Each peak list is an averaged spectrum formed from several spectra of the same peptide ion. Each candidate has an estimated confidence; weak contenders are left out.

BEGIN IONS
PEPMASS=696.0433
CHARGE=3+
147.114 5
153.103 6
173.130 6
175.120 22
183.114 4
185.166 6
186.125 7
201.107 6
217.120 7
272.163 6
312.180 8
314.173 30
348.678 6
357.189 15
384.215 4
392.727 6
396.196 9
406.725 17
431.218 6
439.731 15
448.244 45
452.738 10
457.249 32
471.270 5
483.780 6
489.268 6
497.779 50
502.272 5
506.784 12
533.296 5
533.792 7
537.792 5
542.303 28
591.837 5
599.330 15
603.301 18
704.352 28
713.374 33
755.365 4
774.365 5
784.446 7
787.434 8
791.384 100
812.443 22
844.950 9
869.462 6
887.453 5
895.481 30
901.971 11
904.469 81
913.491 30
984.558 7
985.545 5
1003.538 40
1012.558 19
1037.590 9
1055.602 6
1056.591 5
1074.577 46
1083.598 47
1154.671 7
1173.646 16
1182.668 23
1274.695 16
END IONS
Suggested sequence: RLSNQNVTVAVLSTYQHR [secure, 99%]
Intensity explained: 83%; Taxon: Escherichia coli
Fragment ions: y1 at 175.12; int(TVA) at 272.16; y2 at 312.18; b6-NH3^2+ at 348.68; b6^2+ at 357.19; y6^2+ at 396.20; b7^2+ at 406.73; b8-H2O^2+ at 448.24; y7^2+ at 452.74; b8^2+ at 457.25; b4 at 471.27; b9-H2O^2+ at 497.78; y8^2+ at 502.27; b9^2+ at 506.78; b10-H2O^2+ at 533.30; b10-NH3^2+ at 533.79; y9^2+ at 537.79; b10^2+ at 542.30; b11^2+ at 591.84; b5 at 599.33; y4 at 603.30; y5 at 704.35; b6 at 713.37; y6-NH3 at 774.37; a7 at 784.45; y6 at 791.38; b7 at 812.44; b8-H2O at 895.48; y7 at 904.47; b8 at 913.49; a9 at 984.56; y8 at 1003.54; b9 at 1012.56; a10 at 1055.60; a10 M+1 at 1056.59; y9 at 1074.58; b10 at 1083.60; a11 at 1154.67; y10 at 1173.65; b11 at 1182.67; y11 at 1274.70

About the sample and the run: The sample material stems from Escherichia coli. Tandem mass spectra were obtained by HCD.